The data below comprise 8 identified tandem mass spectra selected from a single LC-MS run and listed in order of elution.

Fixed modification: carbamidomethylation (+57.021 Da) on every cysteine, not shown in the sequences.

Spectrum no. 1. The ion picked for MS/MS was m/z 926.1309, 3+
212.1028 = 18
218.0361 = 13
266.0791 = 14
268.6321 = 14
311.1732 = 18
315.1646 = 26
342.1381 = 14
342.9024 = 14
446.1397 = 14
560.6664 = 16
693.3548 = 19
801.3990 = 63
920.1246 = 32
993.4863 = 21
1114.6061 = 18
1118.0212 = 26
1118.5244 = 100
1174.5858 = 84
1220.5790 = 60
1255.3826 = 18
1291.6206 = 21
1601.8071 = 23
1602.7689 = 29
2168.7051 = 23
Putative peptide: VSQLIHNSSAHPNVASCTVSVHFQR at M+1, fairly high
Annotated peaks:
m/z 1220.5790: y10+
m/z 1291.6206: y11+
m/z 1601.8071: y14+
m/z 801.3990: y14++
m/z 1118.0212: y20++
m/z 315.1646: b3+
m/z 1174.5858: b11+
m/z 693.3548: b13++
m/z 993.4863: b19-NH3++
m/z 920.1246: prec-NH3+++
m/z 212.1028: internal PN
m/z 311.1732: internal PNV
m/z 1118.5244: y20++ isotope

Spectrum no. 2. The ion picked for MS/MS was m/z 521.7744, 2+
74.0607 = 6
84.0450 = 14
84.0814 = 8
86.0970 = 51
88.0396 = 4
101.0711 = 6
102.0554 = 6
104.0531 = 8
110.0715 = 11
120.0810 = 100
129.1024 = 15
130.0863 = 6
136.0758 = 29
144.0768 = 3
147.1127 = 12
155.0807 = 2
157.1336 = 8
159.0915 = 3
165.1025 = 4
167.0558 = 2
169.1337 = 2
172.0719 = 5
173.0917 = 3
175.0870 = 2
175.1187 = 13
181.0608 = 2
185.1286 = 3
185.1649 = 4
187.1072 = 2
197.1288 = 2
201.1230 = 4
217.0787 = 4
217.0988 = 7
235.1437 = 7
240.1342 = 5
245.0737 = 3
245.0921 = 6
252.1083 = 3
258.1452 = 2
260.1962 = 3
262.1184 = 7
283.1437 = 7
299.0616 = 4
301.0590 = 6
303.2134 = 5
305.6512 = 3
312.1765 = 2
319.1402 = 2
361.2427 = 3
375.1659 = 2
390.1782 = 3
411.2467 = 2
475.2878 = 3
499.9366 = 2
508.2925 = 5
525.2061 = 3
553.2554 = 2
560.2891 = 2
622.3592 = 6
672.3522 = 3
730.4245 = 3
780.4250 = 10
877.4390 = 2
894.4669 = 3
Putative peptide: FNGTFNTLK at M+1, high
Annotated peaks:
m/z 147.1127: y1+
m/z 260.1962: y2+
m/z 361.2427: y3+
m/z 475.2878: y4+
m/z 622.3592: y5+
m/z 780.4250: y7+
m/z 894.4669: y8+
m/z 262.1184: b2+
m/z 319.1402: b3+
m/z 129.1024: y1-H2O+
m/z 130.0863: y1-NH3+
m/z 877.4390: y8-NH3+
m/z 245.0921: b2-NH3+
m/z 144.0768: internal NG-CO
m/z 172.0719: internal NG
m/z 74.0607: Imm-T
m/z 84.0814: Imm-K-NH3
m/z 86.0970: Imm-L/I
m/z 120.0810: Imm-F

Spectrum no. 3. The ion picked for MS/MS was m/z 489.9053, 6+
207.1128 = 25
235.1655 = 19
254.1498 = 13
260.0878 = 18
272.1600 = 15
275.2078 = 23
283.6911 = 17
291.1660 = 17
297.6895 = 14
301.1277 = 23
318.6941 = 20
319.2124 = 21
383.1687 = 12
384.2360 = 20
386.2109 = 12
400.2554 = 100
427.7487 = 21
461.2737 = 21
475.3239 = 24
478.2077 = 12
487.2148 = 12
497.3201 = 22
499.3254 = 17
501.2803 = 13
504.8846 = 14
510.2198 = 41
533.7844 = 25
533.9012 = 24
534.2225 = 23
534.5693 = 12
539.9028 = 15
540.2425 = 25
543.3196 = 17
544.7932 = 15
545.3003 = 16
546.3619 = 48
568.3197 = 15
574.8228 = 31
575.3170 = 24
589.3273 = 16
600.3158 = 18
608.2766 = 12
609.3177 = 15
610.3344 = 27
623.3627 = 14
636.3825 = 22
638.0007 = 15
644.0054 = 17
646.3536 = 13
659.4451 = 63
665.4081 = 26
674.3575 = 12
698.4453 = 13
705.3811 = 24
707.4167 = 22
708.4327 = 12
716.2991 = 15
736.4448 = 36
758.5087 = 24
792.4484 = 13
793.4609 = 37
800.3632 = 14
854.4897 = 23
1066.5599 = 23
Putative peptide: APCGAVGHGAHYHSQSVESFFAHVPGVK at M+1, fairly high
Annotated peaks:
m/z 400.2554: y4+
m/z 499.3254: y5+
m/z 636.3825: y6+
m/z 318.6941: y6++
m/z 707.4167: y7+
m/z 854.4897: y8+
m/z 427.7487: y8++
m/z 501.2803: y9++
m/z 544.7932: y10++
m/z 609.3177: y11++
m/z 539.9028: b16+++
m/z 600.3158: y11-H2O++
m/z 301.1277: a3+
m/z 254.1498: internal VPG
m/z 540.2425: b16+++ isotope

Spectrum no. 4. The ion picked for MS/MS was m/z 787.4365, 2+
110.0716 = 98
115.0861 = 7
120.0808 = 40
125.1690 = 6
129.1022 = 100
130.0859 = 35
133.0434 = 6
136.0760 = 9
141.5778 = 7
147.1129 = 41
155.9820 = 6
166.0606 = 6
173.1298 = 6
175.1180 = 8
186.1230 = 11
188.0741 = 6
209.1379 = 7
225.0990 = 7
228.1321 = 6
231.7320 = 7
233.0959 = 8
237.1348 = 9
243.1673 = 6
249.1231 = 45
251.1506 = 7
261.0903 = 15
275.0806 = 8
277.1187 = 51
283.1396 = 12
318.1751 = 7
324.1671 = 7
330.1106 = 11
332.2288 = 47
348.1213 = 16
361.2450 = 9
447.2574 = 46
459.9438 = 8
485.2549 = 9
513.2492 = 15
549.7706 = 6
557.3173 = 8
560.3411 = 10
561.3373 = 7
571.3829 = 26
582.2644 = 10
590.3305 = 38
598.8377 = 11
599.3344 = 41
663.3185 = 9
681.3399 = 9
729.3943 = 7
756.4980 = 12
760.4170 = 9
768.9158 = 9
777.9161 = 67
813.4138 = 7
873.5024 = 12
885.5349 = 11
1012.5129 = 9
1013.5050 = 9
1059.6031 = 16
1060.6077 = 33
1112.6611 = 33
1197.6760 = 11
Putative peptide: MESINIEGKPITIK at M+1, high
Annotated peaks:
m/z 147.1129: y1+
m/z 361.2450: y3+
m/z 571.3829: y5+
m/z 756.4980: y7+
m/z 885.5349: y8+
m/z 1112.6611: y10+
m/z 261.0903: b2+
m/z 348.1213: b3+
m/z 129.1022: y1-H2O+
m/z 130.0859: y1-NH3+
m/z 243.1673: y2-NH3+
m/z 330.1106: b3-H2O+
m/z 233.0959: a2+

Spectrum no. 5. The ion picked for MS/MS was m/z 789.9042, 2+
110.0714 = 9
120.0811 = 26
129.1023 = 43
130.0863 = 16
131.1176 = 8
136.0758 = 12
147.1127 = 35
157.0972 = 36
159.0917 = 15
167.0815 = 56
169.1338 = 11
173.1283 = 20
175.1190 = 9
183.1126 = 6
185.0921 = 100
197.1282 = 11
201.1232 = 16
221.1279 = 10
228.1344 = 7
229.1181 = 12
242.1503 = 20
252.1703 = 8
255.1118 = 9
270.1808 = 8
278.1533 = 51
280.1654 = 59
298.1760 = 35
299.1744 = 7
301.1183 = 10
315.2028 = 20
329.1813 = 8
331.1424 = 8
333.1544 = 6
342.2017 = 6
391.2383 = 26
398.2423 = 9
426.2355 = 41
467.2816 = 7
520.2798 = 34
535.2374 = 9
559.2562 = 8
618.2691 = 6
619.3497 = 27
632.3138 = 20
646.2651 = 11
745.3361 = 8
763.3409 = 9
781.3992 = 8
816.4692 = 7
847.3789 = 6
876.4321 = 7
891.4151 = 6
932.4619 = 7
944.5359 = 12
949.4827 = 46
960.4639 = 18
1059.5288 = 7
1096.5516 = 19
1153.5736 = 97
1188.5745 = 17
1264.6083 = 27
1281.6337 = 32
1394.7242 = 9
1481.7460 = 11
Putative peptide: PSIQGFCGIVEIMK, high
Annotated peaks:
m/z 147.1127: y1+
m/z 278.1533: y2+
m/z 391.2383: y3+
m/z 520.2798: y4+
m/z 619.3497: y5+
m/z 949.4827: y8+
m/z 1096.5516: y9+
m/z 1153.5736: y10+
m/z 1281.6337: y11+
m/z 1394.7242: y12+
m/z 1481.7460: y13+
m/z 185.0921: b2+
m/z 298.1760: b3+
m/z 426.2355: b4+
m/z 847.3789: b8+
m/z 960.4639: b9+
m/z 1059.5288: b10+
m/z 1188.5745: b11+
m/z 129.1023: y1-H2O+
m/z 130.0863: y1-NH3+
m/z 932.4619: y8-NH3+
m/z 1264.6083: y11-NH3+
m/z 632.3138: y11-H2O++
m/z 167.0815: b2-H2O+
m/z 280.1654: b3-H2O+
m/z 157.0972: a2+
m/z 270.1808: a3+
m/z 398.2423: a4+
m/z 781.3992: prec-NH3++
m/z 173.1283: internal SI-CO
m/z 183.1126: internal SI-H2O
m/z 201.1232: internal SI
m/z 229.1181: internal VE
m/z 242.1503: internal IQ
m/z 329.1813: internal SIQ
m/z 331.1424: internal CGI
m/z 333.1544: internal QGF
m/z 342.2017: internal IVE
m/z 120.0811: Imm-F

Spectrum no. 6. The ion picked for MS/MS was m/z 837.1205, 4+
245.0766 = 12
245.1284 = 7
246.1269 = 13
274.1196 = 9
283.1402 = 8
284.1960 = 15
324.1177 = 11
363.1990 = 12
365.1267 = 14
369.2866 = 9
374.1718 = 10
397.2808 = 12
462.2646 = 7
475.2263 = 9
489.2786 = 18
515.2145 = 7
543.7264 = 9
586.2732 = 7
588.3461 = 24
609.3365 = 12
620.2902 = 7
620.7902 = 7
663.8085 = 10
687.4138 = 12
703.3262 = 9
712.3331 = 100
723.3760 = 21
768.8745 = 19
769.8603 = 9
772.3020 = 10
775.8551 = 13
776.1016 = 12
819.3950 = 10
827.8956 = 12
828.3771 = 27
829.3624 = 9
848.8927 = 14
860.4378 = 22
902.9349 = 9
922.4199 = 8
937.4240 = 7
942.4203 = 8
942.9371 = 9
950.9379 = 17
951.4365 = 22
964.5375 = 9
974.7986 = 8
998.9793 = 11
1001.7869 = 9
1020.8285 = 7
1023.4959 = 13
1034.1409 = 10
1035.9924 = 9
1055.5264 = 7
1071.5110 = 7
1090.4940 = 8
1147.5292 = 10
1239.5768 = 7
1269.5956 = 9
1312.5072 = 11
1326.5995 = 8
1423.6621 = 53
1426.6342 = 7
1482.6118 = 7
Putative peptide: EDPFECTHWAGLGFCLPSSEYHNFVTSR at M+2, high
Annotated peaks:
m/z 363.1990: y3+
m/z 462.2646: y4+
m/z 609.3365: y5+
m/z 723.3760: y6+
m/z 860.4378: y7+
m/z 1023.4959: y8+
m/z 1239.5768: y10+
m/z 620.2902: y10++
m/z 1326.5995: y11+
m/z 663.8085: y11++
m/z 1423.6621: y12+
m/z 712.3331: y12++
m/z 475.2263: y12+++
m/z 768.8745: y13++
m/z 848.8927: y14++
m/z 922.4199: y15++
m/z 950.9379: y16++
m/z 1035.9924: y18++
m/z 1071.5110: y19++
m/z 245.0766: b2+
m/z 245.1284: y2-NH3+
m/z 703.3262: y12-H2O++
m/z 942.4203: y16-NH3++
m/z 324.1177: b3-H2O+
m/z 1312.5072: b11-H2O+
m/z 1482.6118: b13-H2O+
m/z 246.1269: internal CL-CO
m/z 274.1196: internal CL
m/z 365.1267: internal GFC
m/z 374.1718: internal PFE
m/z 620.7902: y10++ isotope
m/z 951.4365: y16++ isotope

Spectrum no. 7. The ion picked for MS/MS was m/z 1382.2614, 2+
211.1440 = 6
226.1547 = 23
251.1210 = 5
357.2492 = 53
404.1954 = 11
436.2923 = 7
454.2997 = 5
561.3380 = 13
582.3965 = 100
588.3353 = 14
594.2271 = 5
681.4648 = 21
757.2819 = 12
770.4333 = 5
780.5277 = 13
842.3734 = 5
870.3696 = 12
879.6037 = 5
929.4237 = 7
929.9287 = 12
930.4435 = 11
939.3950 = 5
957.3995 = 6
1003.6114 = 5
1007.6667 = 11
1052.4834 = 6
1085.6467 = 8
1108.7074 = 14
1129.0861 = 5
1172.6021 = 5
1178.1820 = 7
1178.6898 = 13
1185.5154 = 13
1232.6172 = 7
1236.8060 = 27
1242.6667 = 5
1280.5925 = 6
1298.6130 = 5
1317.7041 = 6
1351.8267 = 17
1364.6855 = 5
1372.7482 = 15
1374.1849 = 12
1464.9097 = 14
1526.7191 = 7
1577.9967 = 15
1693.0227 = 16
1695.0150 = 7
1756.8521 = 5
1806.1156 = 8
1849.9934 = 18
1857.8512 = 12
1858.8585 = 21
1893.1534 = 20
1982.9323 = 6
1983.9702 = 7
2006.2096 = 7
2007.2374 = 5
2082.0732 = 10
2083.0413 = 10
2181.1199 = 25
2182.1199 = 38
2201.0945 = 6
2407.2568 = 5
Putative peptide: MFEGEYLSLDLLDKTGAVVVPKPIK at M+1, high
Annotated peaks:
m/z 357.2492: y3+
m/z 582.3965: y5+
m/z 681.4648: y6+
m/z 780.5277: y7+
m/z 879.6037: y8+
m/z 1007.6667: y10+
m/z 1108.7074: y11+
m/z 1236.8060: y12+
m/z 1351.8267: y13+
m/z 1464.9097: y14+
m/z 1577.9967: y15+
m/z 1693.0227: y16+
m/z 1806.1156: y17+
m/z 1893.1534: y18+
m/z 2006.2096: y19+
m/z 1003.6114: y19++
m/z 1178.1820: y22++
m/z 594.2271: b5+
m/z 757.2819: b6+
m/z 870.3696: b7+
m/z 957.3995: b8+
m/z 1185.5154: b10+
m/z 1298.6130: b11+
m/z 1526.7191: b13+
m/z 2082.0732: b19+
m/z 2181.1199: b20+
m/z 939.3950: b8-H2O+
m/z 1052.4834: b9-H2O+
m/z 1280.5925: b11-H2O+
m/z 251.1210: a2+
m/z 842.3734: a7+
m/z 1372.7482: prec-H2O++
m/z 211.1440: internal PI
m/z 226.1547: internal PK
m/z 436.2923: internal PKPI
m/z 1178.6898: y22++ isotope
m/z 2182.1199: b20+ isotope

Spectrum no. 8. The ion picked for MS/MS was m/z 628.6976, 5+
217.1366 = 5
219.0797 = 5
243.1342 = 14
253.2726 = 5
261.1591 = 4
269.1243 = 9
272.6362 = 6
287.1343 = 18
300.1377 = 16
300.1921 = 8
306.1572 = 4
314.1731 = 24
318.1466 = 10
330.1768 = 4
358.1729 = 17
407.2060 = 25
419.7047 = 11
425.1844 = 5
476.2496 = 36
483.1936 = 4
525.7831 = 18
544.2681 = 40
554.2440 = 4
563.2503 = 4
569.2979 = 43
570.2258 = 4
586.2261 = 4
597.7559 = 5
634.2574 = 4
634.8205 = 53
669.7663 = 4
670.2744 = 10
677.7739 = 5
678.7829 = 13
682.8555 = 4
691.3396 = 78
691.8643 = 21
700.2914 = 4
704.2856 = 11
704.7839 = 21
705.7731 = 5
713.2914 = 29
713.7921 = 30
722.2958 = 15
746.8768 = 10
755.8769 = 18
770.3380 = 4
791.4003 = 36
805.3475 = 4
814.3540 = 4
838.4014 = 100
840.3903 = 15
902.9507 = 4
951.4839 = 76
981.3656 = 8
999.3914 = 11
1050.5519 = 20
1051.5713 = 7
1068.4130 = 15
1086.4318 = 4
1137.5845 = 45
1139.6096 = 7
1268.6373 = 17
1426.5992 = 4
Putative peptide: ATNASNSGHPTSCASIAELMSVLFFHTMR at M+2, high
Annotated peaks:
m/z 306.1572: y2+
m/z 407.2060: y3+
m/z 544.2681: y4+
m/z 272.6362: y4++
m/z 691.3396: y5+
m/z 838.4014: y6+
m/z 419.7047: y6++
m/z 951.4839: y7+
m/z 476.2496: y7++
m/z 1050.5519: y8+
m/z 525.7831: y8++
m/z 1137.5845: y9+
m/z 569.2979: y9++
m/z 1268.6373: y10+
m/z 634.8205: y10++
m/z 755.8769: y12++
m/z 791.4003: y13++
m/z 287.1343: b3+
m/z 358.1729: b4+
m/z 563.2503: b12++
m/z 678.7829: b14++
m/z 722.2958: b15++
m/z 814.3540: b17++
m/z 682.8555: y11-NH3++
m/z 746.8768: y12-H2O++
m/z 269.1243: b3-H2O+
m/z 554.2440: b12-H2O++
m/z 634.2574: b13-H2O++
m/z 670.2744: b14-NH3++
m/z 713.2914: b15-H2O++
m/z 713.7921: b15-NH3++
m/z 770.3380: b16-NH3++
m/z 805.3475: b17-H2O++
m/z 330.1768: a4+
m/z 219.0797: internal MS
m/z 243.1342: internal EL
m/z 261.1591: internal LF
m/z 300.1377: internal MSV-H2O
m/z 300.1921: internal SVL
m/z 314.1731: internal IAE
m/z 318.1466: internal MSV

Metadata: Species: Nematostella vectensis. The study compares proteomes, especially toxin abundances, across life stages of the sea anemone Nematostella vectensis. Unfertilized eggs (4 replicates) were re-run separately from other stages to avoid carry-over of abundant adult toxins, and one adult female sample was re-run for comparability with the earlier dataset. Protease for the digest: trypsin. Setup: Q Exactive, HCD.